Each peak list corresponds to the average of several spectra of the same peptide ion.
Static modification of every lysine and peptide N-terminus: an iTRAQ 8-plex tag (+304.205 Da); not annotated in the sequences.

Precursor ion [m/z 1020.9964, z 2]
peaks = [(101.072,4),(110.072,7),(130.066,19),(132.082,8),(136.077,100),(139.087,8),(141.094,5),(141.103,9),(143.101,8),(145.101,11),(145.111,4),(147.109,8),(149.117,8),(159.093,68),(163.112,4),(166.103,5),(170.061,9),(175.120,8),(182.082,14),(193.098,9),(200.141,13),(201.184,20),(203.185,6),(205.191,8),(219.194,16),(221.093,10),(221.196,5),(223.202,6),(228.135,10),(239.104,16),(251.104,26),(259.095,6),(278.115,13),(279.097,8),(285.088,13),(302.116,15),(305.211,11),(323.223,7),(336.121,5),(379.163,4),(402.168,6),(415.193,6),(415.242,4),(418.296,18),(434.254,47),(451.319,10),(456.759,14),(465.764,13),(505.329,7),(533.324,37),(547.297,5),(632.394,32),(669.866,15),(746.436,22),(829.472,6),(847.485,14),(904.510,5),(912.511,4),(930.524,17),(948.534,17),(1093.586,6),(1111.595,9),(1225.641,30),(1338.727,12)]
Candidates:
#1 EVVNTTYNLWDYGY - almost certain
PTMs: only the fixed ones | Backbone bonds with an ion: 12 of 13 | Protein: Outer membrane protein Slp (slp, P37194) | Residues: 148-161 | Organism: Escherichia coli
Explained peaks:
imm. Y	136.077
imm. W	159.093
y(1)+	182.082
int NL-CO	200.141
y(2)-H2O+	221.093
int NL	228.135
y(2)+	239.104
int DY-CO	251.104
int YN	278.115
int DY	279.097
int WD	302.116
whole tag	305.211
int DYG	336.121
int TYN	379.163
y(3)+	402.168
int LWD	415.193
b(1)+	434.254
a(2)+	505.329
b(2)+	533.324
b(3)+	632.394
b(4)+	746.436
b(5)-H2O+	829.472
b(5)+	847.485
b(6)-H2O+	930.524
b(6)+	948.534
b(7)-H2O+	1093.586
b(7)+	1111.595
b(8)+	1225.641
b(9)+	1338.727

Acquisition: The origin of the sample is Escherichia coli. Fragmentation mode: HCD.